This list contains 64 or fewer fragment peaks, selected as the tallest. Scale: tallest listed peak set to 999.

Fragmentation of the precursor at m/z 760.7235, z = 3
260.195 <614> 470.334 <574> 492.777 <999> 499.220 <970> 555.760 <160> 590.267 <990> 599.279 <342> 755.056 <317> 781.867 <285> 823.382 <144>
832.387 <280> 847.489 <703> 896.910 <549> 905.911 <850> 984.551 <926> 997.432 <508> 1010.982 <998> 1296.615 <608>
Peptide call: HRQTDETELSVHETFPLLK
Probability correct: 0.50
Also possible: HRQTDETELSVHETFPLIK (prob. 0.50)
Neutral mass: 2279.149 Da
Fragment annotation for the first candidate:
492.777 → y8++
1010.982 → b17++
590.267 → b10-H2O++
499.220 → b8++
984.551 → y8
905.911 → b15++
847.489 → y7
260.195 → y2
1296.615 → b11
470.334 → y4
896.910 → b15-H2O++
997.432 → b8
599.279 → b10++
755.056 → prec-NH3+++
781.867 → b13++
832.387 → b14++
555.760 → b9++
823.382 → b14-H2O++

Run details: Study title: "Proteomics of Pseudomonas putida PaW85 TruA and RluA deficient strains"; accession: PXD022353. Source species: Pseudomonas putida KT2440. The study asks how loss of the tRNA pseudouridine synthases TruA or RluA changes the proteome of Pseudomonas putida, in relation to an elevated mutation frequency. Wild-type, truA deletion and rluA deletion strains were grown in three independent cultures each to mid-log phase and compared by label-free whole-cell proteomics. Recorded for this sample: strain: PaW85 (KT2440 isogenic); material: whole cells; genotype: rluA deletion; medium: M9 glucose + casamino acids; time: mid-log phase. Enzymatic digestion was performed using trypsin. Measurements were performed with LTQ Orbitrap XL as the instrument.